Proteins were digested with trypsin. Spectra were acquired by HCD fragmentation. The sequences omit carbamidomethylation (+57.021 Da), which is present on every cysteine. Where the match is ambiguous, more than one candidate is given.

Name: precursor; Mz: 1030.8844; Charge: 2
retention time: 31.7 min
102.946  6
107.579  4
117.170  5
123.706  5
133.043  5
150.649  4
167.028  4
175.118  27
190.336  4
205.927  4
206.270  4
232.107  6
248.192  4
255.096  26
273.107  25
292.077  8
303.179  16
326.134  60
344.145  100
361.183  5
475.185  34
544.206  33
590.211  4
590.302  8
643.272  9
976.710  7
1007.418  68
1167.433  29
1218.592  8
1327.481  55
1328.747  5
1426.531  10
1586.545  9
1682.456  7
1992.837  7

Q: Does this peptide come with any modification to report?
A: Yes, the peptide carries acetylation on the N-terminus.

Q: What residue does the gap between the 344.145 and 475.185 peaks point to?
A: Difference 131.040, in line with methionine (M) (residue mass 131.040).

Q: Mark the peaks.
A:
133.043 imm C(cam)
175.118 y1
255.096 b2-H2O
273.107 b2
292.077 internal MC
303.179 y2
326.134 b3-H2O
344.145 b3
475.185 b4
590.302 y4
1007.418 y7
1167.433 y8
1327.481 y9
1426.531 y10

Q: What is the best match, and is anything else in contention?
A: [Acetyl]-ETAMCVCCPCCTWQR (confident)